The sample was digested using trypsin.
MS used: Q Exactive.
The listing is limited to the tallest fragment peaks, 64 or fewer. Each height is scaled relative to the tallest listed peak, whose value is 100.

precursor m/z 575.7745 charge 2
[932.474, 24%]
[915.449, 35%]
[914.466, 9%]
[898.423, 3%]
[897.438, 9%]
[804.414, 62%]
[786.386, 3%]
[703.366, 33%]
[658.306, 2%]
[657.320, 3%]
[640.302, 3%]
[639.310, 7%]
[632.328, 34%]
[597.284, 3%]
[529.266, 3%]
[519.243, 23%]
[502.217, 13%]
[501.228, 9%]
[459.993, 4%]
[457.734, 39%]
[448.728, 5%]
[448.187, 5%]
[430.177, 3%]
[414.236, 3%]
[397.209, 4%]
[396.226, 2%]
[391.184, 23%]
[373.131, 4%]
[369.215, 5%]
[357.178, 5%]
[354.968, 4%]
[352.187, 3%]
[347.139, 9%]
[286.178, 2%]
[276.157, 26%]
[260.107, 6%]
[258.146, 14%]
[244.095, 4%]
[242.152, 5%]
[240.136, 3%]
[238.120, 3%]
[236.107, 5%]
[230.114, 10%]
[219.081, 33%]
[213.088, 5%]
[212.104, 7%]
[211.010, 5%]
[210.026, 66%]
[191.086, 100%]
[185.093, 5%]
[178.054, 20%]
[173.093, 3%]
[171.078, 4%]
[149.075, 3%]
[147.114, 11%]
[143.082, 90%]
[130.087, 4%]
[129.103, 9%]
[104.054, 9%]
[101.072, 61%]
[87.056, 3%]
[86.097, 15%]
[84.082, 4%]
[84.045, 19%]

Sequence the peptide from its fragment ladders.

The precursor, m/z 575.7745 with charge state 2+, has neutral mass 1149.534 Da.

y ions read from the C-terminal end; the starting point is water plus a proton (19.018):
y1 147.114: +128.096 = K
y2 276.157: +129.043 = E
y3 391.184: +115.027 = D
y4 519.243: +128.059 = Q
y5 632.328: +113.085 = L/I
y6 703.366: +71.038 = A
y7 804.414: +101.048 = T
y8 932.474: +128.060 = Q
Gap between the last y ion and the whole peptide (MH+): 218.07 = a gap (could be A + M(+15.99), or M + S, in either order)

The b series goes from the N-terminus, and its starting value is a proton (1.007):
b2 219.081: +218.074 = a gap (could be A + M(+15.99), or M + S, in either order)
b3 347.139: +128.058 = Q
b4 448.187: +101.048 = T

Sequence with mass gaps: {218.074}QTALQDEK. Read L as L or I.

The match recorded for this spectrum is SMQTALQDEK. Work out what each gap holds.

Gap 218.074 -> SM (218.073)
Whole peptide: calculated 1149.534 Da, measured 1149.534.

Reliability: 99%
Fragment assignments: a2 = 191.086; y7 = 804.414; Imm-Q = 101.072; y8-H2O(2+) = 457.734; y8-NH3 = 915.449; y5 = 632.328; y6 = 703.366; b2 = 219.081; y2 = 276.157; y8 = 932.474; y4 = 519.243; y3 = 391.184; Imm-E-H2O = 84.045; Imm-L/I = 86.097; y2-H2O = 258.146; y4-NH3 = 502.217; y1 = 147.114; internal QT = 230.114; b3 = 347.139; Imm-M = 104.054; y8-H2O = 914.466; y1-H2O = 129.103; y4-H2O = 501.228; internal QT-H2O = 212.104; internal MQ = 260.107; internal LQ = 242.152; b4 = 448.187; internal LQD = 357.178; y1-NH3 = 130.087; Imm-K-NH3 = 84.082; internal QD = 244.095; b4-H2O = 430.177; internal QTAL = 414.236; y6(2+) = 352.187; internal TA = 173.093; internal TAL = 286.178